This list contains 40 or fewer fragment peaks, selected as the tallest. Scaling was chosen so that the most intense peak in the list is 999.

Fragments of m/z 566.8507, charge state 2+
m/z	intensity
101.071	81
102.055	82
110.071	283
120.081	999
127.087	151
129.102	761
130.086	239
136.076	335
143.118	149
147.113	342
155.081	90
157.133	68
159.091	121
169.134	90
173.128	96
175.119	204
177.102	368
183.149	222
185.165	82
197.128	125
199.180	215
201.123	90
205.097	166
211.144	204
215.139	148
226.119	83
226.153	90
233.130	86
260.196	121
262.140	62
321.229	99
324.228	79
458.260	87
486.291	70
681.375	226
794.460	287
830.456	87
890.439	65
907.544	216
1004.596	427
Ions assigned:
175.119 → y1
681.375 → y5
794.460 → y6
907.544 → y7
1004.596 → y8
226.153 → b2
321.229 → b3-H2O
324.228 → b6-NH3^2
136.076 → immonium Y
Best match: KPLILVYMR (near certain)
Mods: none
Error: +2.7 ppm
Bonds covered: 5 of 8
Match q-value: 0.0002
From protein: Deubiquitinase OTUD6B (OTUD6B, Q8N6M0)
Location: 261-269
Measured neutral mass: 1131.687 Da
Residues whose order the peaks leave open: L5-M8

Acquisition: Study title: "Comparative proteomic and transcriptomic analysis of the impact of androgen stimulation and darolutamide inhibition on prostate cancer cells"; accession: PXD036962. Species sampled: Homo sapiens. Sample details: strain: VCaP; material: prostate cancer cell line. The enzyme used for digestion was trypsin. Note that the data were acquired on Q Exactive Plus with HCD fragmentation.